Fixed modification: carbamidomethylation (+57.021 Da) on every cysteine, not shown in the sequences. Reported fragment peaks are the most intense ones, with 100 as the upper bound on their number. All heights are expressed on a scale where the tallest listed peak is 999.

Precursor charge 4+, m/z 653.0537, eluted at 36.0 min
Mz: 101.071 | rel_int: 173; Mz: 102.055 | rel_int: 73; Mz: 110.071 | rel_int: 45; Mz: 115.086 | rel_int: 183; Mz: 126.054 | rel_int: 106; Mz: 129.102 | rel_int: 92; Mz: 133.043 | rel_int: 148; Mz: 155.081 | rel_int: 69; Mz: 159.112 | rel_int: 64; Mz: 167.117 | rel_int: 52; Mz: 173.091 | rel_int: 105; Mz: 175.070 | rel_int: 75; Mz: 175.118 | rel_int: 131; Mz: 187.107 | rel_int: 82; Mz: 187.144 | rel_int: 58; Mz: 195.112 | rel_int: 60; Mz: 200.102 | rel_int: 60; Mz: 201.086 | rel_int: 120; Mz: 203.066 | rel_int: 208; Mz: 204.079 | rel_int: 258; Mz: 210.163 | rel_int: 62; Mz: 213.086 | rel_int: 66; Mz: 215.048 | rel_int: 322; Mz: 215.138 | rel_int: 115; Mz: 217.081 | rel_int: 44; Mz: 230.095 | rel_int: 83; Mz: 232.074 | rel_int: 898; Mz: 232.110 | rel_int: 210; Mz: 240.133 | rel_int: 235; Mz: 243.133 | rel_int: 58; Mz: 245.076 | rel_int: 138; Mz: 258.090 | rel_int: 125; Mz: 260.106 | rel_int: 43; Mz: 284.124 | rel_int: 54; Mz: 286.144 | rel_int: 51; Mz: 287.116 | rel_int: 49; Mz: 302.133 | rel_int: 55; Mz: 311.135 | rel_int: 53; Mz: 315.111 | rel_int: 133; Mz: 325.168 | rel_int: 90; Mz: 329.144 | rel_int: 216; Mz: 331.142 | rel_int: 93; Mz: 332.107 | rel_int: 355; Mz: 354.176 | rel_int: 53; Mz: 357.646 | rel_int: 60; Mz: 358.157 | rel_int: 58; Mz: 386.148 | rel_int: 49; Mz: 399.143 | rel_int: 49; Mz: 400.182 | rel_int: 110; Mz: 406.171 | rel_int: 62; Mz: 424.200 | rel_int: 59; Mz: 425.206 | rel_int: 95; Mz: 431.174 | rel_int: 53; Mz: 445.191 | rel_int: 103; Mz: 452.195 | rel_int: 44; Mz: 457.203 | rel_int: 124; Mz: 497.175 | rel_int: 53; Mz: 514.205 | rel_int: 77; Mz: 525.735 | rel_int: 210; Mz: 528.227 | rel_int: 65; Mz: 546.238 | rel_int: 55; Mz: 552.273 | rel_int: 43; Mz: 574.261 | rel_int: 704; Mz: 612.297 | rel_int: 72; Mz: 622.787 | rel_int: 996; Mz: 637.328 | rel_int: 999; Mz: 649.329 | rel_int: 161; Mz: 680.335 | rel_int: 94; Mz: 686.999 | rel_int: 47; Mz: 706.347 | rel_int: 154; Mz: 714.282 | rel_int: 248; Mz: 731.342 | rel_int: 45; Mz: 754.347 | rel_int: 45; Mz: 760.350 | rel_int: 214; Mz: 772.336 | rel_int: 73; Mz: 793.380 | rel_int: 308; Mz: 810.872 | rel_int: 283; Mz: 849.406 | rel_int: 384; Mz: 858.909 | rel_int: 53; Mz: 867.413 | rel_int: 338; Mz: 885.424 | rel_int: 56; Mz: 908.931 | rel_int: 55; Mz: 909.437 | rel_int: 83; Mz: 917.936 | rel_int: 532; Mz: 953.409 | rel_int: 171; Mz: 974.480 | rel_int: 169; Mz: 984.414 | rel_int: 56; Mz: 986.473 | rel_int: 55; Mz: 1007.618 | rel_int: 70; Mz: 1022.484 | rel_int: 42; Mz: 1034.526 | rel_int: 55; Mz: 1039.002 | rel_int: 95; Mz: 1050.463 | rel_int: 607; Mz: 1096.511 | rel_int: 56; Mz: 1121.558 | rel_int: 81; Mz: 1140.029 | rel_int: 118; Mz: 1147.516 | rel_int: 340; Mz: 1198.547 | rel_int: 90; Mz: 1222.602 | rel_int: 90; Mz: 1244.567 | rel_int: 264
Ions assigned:
175.118 y1 +R
637.328 y5
849.406 y7 +PD
425.206 y7++
1034.526 y9 +GK
1121.558 y10 +S
1222.602 y11 +T
680.335 y12++ +H
760.350 y13++ +C
810.872 y14++ +T
867.413 y15++ +L
917.936 y16++ +T
612.297 y16+++
974.480 y17++ +L
1039.002 y18++ +E
1096.511 y19++ +D
731.342 y19+++
1140.029 y20++ +S
793.380 y21+++ +V
232.074 b2 +AC
331.142 b3 +V
552.273 y10-H2O++
858.909 y15-NH3++
908.931 y16-H2O++
204.079 a2
284.124 internal-VSD-H2O
302.133 internal-VSD
332.107 internal-SDE
358.157 internal-DEL
399.143 internal-TCH
431.174 internal-VSDE
445.191 internal-SDEL
102.055 immonium E
110.071 immonium H
133.043 immonium C(cam)
909.437 y16-H2O++ isotope
Top candidate: ACVSDELTLTCHTSGKPDPTTYR
Conf.: high, 99%
Modified residues: only the fixed ones | Molecular formula: C108H173N31O40S2 | Mass error: -1.6 ppm | Explained intensity: 43% | Bond coverage: 16 of 22 | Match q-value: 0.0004 | From protein: Hemicentin-1-like (LOC116308725, A0A6P8J4T8) | Location: 1139-1161 | Measured neutral mass: 2608.186 Da | Residues whose order the peaks leave open: A1-C2, G15-K16, P17-D18, P19-Y22
Apparently also in the isolation window: AEQAGPCPPPCSGPFTER, charge 3, m/z 653.29; its peaks: b2 201.086, b3 329.144, b4 400.182, b5 457.203, y5 649.329, y6 706.347, b7 714.282, y8 953.409, y9 1050.463, y10 1147.516, y11 1244.567

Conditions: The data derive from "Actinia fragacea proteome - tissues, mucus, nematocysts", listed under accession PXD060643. Taxonomy: Actinia fragacea. Conditions of this sample: extract: SDT buffer protein extract, trypsin digest. The protease used was trypsin. Instrument: Q Exactive HF, HCD.